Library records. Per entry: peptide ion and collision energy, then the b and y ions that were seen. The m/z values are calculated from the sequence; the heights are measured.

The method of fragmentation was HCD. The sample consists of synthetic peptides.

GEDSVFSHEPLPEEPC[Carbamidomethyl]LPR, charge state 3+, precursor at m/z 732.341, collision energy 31
175.119 93 y1
187.071 206 b2
272.172 157 y2
302.098 81 b3
321.673 260 y5^2+
385.256 55 y3
389.130 60 b4
488.199 41 b5
494.704 38 b9^2+
499.242 999 y8^2+
543.230 80 b10^2+
545.286 75 y4
642.339 938 y5
648.299 35 b12^2+
712.820 29 b13^2+
737.361 52 y12^2+
771.382 333 y6
780.877 34 y13^2+
854.412 115 y14^2+
900.424 268 y7
947.462 77 y16^2+
988.401 293 b9
997.477 935 y8
1004.975 122 y17^2+
1085.453 62 b10
1198.537 371 b11
1207.614 194 y10

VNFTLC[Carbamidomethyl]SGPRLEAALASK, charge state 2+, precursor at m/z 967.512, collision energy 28
147.113 368 y1
214.119 459 b2
234.145 999 y2
305.182 769 y3
361.187 206 b3
418.266 259 y4
462.235 174 b4
489.303 160 y5
560.340 160 y6
575.319 63 b5
680.356 100 y13^2+
723.364 153 b13^2+
736.898 160 y14^2+
758.882 257 b14^2+
787.422 183 y15^2+
815.424 188 b15^2+
850.943 140 b16^2+
860.956 408 y16^2+
917.978 155 y17^2+
1055.621 181 y10
1112.642 190 y11
1132.557 75 b10
1199.674 278 y12
1359.705 401 y13
1374.683 288 b12
1445.721 147 b13
1472.789 158 y14
1516.758 294 b14
1573.837 142 y15
1629.842 407 b15
1700.879 425 b16
1787.911 172 b17

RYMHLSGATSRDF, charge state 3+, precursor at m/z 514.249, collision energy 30
166.086 159 y1
294.639 607 b4^2+
351.181 213 b5^2+
394.697 350 b6^2+
423.208 196 b7^2+
451.212 325 b3
458.727 74 b8^2+
588.271 999 b4
625.294 223 y5
696.331 139 y6
753.353 426 y7
840.385 948 y8
953.469 117 y9

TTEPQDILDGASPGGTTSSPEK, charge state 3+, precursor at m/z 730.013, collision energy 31
147.113 848 y1
187.108 95 y3^2+
203.103 377 b2
373.208 539 y3
460.240 185 y4
480.735 745 y10^2+
524.251 124 y11^2+
547.272 290 y5
648.320 145 y6
672.284 337 b6
749.368 327 y7
785.368 660 b7
806.389 198 y8
880.421 122 y18^2+
898.452 269 b8
960.463 999 y10
1047.495 250 y11
1070.500 276 b10
1175.554 130 y13

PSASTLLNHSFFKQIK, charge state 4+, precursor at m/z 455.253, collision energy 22
147.113 51 y1
185.092 72 b2
256.129 16 b3
260.197 15 y2
343.161 27 b4
383.545 78 y9^3+
421.240 150 y10^3+
444.209 239 b5
458.935 84 y11^3+
492.617 51 y12^3+
517.793 205 y8^2+
521.628 97 y13^3+
545.307 187 y14^3+
557.293 275 b6
574.318 337 y15^3+
574.814 999 y9^2+
578.293 28 b11^2+
631.356 969 y10^2+
663.419 21 y5
670.377 20 b7
687.898 207 y11^2+
738.422 94 y12^2+
781.938 268 y13^2+
897.519 20 y7

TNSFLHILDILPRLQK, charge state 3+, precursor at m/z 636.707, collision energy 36
147.113 138 y1
216.098 237 b2
303.130 35 b3
321.208 67 y5^2+
434.292 22 y7^2+
450.198 21 b4
641.409 999 y5
673.419 96 y11^2+
700.341 113 b6
754.493 273 y6
813.425 96 b7
847.012 21 y14^2+
867.577 286 y7
926.509 25 b8
982.604 267 y8
1041.536 183 b9
1095.688 466 y9
1154.620 32 b10
1208.772 159 y10

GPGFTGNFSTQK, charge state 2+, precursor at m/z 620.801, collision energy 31
147.113 269 y1
155.081 380 b2
212.103 482 b3
275.171 87 y2
359.171 136 b4
376.219 139 y3
460.219 74 b5
463.251 177 y4
592.291 263 y11^2+
610.320 144 y5
724.362 126 y6
781.384 978 y7
882.432 999 y8
1029.500 159 y9
1086.521 432 y10

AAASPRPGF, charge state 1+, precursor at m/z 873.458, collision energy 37
143.081 192 b2
214.119 170 b3
301.151 173 b4
320.160 999 y3
554.305 549 b6
573.314 239 y5

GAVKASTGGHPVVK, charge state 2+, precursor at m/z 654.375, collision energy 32
147.113 188 y1
427.266 144 b5
433.728 255 b10^2+
442.302 541 y4
531.788 254 b12^2+
540.812 362 y11^2+
581.322 147 b13^2+
590.346 179 y12^2+
693.404 254 y7
794.452 186 y8
866.448 218 b10
881.484 527 y9
952.521 999 y10
1080.616 192 y11

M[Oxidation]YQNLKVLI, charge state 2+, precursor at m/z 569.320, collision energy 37
132.102 509 y1
245.186 665 y2
311.106 452 b2
439.165 466 b3
447.231 39 b7^2+
472.349 219 y4
553.208 382 b4
585.433 47 y5
666.292 999 b5
794.387 129 b6
893.455 365 b7

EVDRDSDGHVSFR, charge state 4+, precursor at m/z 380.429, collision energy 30
175.119 433 y1
322.187 86 y2
323.177 263 y5^2+
351.688 338 y6^2+
392.523 163 y10^3+
409.219 999 y3
430.866 370 y11^3+
452.717 69 y8^2+
463.888 68 y12^3+
508.288 952 y4
510.231 42 y9^2+
645.347 64 y5
702.368 47 y6

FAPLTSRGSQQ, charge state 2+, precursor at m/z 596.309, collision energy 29
147.076 65 y1
219.113 70 b2
275.135 7 y2
316.166 18 b3
362.167 2 y3
382.188 3 y7^2+
419.188 4 y4
429.250 5 b4
438.730 6 y8^2+
487.257 999 y9^2+
522.775 35 y10^2+
523.275 13 b10^2+
530.297 3 b5
575.290 10 y5
662.322 54 y6
763.369 201 y7
773.430 5 b7
830.452 4 b8
876.453 61 y8
917.484 6 b9
973.506 129 y9
1044.543 5 y10
1045.542 15 b10

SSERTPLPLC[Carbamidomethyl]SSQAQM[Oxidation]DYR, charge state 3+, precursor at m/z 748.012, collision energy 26
175.071 11 b2
175.119 73 y1
329.661 13 b6^2+
338.182 161 y2
364.655 30 y5^2+
386.203 30 b7^2+
400.174 41 y6^2+
434.730 328 b8^2+
453.209 82 y3
460.215 29 b4
464.203 50 y7^2+
491.272 179 b9^2+
507.719 64 y8^2+
551.235 59 y9^2+
561.263 75 b5
571.287 277 b10^2+
600.245 142 y4
614.803 99 b11^2+
631.250 130 y10^2+
658.315 51 b6
658.319 51 b12^2+
722.348 91 b13^2+
728.303 357 y5
736.319 532 y12^2+
757.867 190 b14^2+
771.400 999 b7
799.340 492 y6
821.896 47 b15^2+
841.387 12 y14^2+
895.414 40 b16^2+
927.399 219 y7
952.927 10 b17^2+
981.536 330 b9
1014.431 176 y8
1034.483 19 y17^2+
1101.463 275 y9
1141.567 97 b10
1228.599 53 b11
1261.494 161 y10
1315.631 30 b12
1374.578 24 y11
1514.727 9 b14